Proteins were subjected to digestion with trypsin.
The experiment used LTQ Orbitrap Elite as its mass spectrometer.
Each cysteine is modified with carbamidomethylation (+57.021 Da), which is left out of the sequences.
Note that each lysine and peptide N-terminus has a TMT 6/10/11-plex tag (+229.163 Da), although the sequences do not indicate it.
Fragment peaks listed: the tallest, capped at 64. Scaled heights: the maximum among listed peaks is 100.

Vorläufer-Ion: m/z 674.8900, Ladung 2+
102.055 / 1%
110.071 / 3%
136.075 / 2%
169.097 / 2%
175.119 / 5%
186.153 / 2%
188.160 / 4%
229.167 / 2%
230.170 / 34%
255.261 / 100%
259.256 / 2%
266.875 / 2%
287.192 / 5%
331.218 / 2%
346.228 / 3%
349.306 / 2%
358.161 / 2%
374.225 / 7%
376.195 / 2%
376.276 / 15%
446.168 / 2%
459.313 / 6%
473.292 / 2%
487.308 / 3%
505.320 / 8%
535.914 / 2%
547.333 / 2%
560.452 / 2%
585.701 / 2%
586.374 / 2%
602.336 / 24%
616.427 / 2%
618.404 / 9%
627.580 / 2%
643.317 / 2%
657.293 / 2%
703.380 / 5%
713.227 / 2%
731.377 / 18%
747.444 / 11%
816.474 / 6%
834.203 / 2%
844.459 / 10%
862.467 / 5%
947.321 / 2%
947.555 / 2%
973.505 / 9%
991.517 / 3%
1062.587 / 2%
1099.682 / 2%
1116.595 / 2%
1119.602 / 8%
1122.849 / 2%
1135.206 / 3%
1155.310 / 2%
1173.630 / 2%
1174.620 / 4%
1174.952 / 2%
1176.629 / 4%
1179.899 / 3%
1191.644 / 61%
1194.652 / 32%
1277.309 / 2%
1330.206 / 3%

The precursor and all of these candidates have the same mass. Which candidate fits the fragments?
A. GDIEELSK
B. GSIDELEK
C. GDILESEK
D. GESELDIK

Choice B (GSIDELEK). Matched ions (b and y): 5 for A, 13 for B, 7 for C and 4 for D.

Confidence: almost certain
Peak labels:
* 376.28 = y1
* 505.32 = y2
* 618.40 = y3
* 747.44 = y4
* 862.47 = y5
* 1062.59 = y7
* 287.19 = b1
* 374.23 = b2
* 487.31 = b3
* 602.34 = b4
* 731.38 = b5
* 844.46 = b6
* 973.51 = b7
* 346.23 = a2
* 459.31 = a3
* 703.38 = a5
* 358.16 = IDE internal
* 102.06 = Imm-E
* 230.17 = cleaved tag